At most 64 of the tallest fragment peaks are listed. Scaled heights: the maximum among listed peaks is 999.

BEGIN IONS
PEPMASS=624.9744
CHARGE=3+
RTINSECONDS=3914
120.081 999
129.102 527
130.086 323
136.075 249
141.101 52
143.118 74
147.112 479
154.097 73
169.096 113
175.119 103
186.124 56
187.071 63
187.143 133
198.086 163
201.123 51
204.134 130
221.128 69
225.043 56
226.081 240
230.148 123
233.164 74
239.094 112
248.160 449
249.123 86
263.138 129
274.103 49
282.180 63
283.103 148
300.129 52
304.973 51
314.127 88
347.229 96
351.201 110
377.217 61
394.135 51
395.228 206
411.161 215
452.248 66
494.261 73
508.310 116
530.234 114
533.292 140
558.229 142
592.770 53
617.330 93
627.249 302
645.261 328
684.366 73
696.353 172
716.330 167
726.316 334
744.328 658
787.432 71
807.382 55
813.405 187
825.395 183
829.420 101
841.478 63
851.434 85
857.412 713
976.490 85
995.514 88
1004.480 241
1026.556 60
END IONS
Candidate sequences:
1. PAISTFSSSGIEYGESLK - secure
Formula: C83H129N19O30
Precursor error: -7.4 ppm
Intensity explained: 35%
Bonds covered: 9 of 17
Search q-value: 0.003
Protein: Nuclear pore complex protein Nup153 (Nup153, E9Q3G8)
Location: 636-653
Organism: Mus musculus
Order taken from the database: P1-A2, S4-F6, G10-I11, G14-E15, S16-L17
Identified fragments:
147.11 → y1
347.23 → y3
533.29 → y5
696.35 → y6
825.40 → y7
995.51 → y9
169.10 → b2
282.18 → b3
617.33 → b6
129.10 → y1-H2O
130.09 → y1-NH3
807.38 → y7-H2O
351.20 → b4-H2O
452.25 → b5-H2O
141.10 → a2
274.10 → internal-GES
120.08 → Imm-F
136.08 → Imm-Y

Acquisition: The analysed material came from Mus musculus. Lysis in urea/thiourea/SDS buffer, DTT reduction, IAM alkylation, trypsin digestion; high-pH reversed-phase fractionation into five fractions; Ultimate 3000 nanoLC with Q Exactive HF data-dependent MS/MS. Conditions of this sample: material: male germ cells; fraction: fraction 3. Digestion protease: trypsin. Instrument used: Q Exactive HF. Fragmentation used: HCD.